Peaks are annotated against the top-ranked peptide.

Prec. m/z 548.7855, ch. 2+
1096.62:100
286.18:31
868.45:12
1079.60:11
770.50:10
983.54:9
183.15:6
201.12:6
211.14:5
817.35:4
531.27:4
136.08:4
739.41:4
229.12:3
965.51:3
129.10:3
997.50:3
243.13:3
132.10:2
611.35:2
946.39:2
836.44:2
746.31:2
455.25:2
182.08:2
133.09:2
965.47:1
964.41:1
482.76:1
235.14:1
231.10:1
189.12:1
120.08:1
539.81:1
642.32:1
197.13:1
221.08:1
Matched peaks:
132.10 → y1
201.12 → a2
229.12 → b2
243.13 → y2-H2O
455.25 → y4
611.35 → y5
642.32 → b5
739.41 → y6
868.45 → y7
965.47 → b8
997.50 → y8
Assignment: VEEQRPPEL
Probability: 99%
Formula: C47H77N13O17; Calculated mass: 1095.5560 Da; Cleavages seen: 6 of 8; Source protein: Leucine-rich repeat and calponin homology domain-containing protein 4 (LRCH4, O75427); Position in protein: 371-379; Organism: Homo sapiens; Neutral mass: 1095.556 Da

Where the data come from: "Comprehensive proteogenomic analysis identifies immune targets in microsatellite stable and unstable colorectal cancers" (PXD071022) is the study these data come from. Sample from Homo sapiens. Conditions of this sample: material: primary tumor tissue (colon); clinical group: colorectal adenocarcinoma; extract: HLA class I peptides (W6/32 immunoprecipitation). These are peptides measured without any protease digest. Analysis was carried out on Orbitrap Ascend.